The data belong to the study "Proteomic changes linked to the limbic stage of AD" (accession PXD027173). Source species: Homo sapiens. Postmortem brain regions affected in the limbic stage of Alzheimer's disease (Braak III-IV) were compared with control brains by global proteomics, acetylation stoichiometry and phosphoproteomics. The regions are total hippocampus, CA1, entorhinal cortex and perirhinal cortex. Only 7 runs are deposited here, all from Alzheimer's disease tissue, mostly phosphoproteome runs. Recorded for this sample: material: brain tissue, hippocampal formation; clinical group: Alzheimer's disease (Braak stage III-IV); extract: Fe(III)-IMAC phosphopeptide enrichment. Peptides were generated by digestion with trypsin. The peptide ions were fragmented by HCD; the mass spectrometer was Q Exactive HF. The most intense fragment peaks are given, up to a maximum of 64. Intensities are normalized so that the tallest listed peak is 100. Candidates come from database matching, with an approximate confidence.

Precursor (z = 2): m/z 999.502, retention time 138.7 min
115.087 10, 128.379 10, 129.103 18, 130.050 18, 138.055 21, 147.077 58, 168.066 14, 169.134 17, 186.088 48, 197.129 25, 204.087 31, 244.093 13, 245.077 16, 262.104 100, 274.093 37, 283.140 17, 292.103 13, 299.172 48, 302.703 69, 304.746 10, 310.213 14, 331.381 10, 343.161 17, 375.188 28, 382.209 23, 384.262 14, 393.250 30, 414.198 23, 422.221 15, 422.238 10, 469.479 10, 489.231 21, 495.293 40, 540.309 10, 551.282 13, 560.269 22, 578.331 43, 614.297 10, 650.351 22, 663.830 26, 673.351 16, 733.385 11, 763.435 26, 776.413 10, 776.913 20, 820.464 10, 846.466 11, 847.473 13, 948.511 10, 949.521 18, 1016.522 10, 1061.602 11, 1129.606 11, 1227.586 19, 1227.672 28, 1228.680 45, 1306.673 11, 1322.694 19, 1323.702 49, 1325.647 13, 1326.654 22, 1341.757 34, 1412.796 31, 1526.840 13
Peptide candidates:
1. GQPVLT[Phospho]PPDQLVIANIDQ, almost certain, 99%
Elemental formula: C85H141N22O31P; Theoretical neutral mass: 1996.9871 Da; Share of listed intensity explained: 45%; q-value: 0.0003; Protein: Protein kinase C alpha type (PRKCA, P17252); Location: 633-650; Protein's organism: Homo sapiens; Measured neutral mass: 1996.989 Da; Peptide ends: one end was not made by the enzyme; Residues the ladder does not order: G1-Q2, P7-V12
Ions assigned:
130.050	y1-NH3
147.077	y1
186.088	b2
244.093	y2-H2O
245.077	y2-NH3
262.104	y2
283.140	b3
299.172	int(IAN)
310.213	int(PVL)
343.161	int(NID)
375.188	y3
382.209	b4
414.198	int(ANID)
489.231	y4
495.293	b5
551.282	int(PPDQL)
560.269	y5
578.331	b6-H3PO4
650.351	int(PPDQLV)
673.351	y6
1227.672	b12-H3PO4
1322.694	y12
1325.647	b12